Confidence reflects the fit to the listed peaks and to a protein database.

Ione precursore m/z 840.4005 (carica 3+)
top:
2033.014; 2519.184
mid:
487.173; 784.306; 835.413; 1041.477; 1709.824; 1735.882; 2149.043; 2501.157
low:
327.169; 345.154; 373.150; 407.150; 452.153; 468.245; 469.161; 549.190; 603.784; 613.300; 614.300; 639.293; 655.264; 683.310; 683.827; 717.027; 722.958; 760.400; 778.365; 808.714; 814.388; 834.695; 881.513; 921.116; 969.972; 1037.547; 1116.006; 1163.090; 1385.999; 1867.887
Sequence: ADGQDPAEPAALSAALGEPMISDHR
Probability correct: 0.60
Alternative assignments: another sequence or form [0.40]
Interpreted peaks:
1041.477	y9
613.300	y11(2+)
1735.882	y17
2033.014	y20
487.173	b5
655.264	b7
784.306	b8
683.827	y13-NH3(2+)
469.161	b5-H2O
2519.184	prec

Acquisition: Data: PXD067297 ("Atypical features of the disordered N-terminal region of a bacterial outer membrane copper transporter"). The sample comes from Caulobacter vibrioides NA1000. Sample details: strain: NA1000; medium: PYE. The digest was prepared with trypsin. Analysis was carried out on timsTOF Pro.